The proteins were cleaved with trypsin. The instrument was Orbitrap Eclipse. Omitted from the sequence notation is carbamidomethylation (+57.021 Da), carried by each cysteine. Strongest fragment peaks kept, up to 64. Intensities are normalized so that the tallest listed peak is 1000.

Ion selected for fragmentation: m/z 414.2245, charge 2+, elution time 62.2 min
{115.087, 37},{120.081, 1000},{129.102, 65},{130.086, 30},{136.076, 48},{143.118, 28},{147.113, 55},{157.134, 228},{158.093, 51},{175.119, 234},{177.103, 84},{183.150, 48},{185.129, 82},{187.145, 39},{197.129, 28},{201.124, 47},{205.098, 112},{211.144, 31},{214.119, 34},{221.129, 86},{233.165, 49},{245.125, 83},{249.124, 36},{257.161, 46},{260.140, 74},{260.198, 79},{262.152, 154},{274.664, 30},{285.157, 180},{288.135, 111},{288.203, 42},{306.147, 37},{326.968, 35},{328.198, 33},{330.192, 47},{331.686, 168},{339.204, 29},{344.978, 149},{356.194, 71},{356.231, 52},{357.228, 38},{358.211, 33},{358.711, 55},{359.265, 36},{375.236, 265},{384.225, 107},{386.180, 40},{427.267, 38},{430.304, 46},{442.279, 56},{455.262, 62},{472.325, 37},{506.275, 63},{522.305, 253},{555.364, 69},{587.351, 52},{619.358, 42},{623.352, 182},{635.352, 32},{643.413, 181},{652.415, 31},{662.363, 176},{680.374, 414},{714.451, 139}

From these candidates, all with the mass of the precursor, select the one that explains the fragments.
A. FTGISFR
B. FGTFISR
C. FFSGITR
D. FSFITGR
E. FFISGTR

Best fit: B
Matching b and y ions: 5 for A, 8 for B, 2 for C, 2 for D and 2 for E.

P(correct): 99%
What each peak is: y1 175.119; y2 262.152; y3 375.236; y4 522.305; y5 623.352; y6 680.374; b2 205.098; b3 306.147; y1-17 158.093; y2-17 245.125; y3-18 357.228; y3-17 358.211; y6-18 662.363; y6-18^2 331.686; b3-18 288.135; a2 177.103; int(IS) 201.124; int(TF-28) 221.129; int(TF) 249.124; F immonium 120.081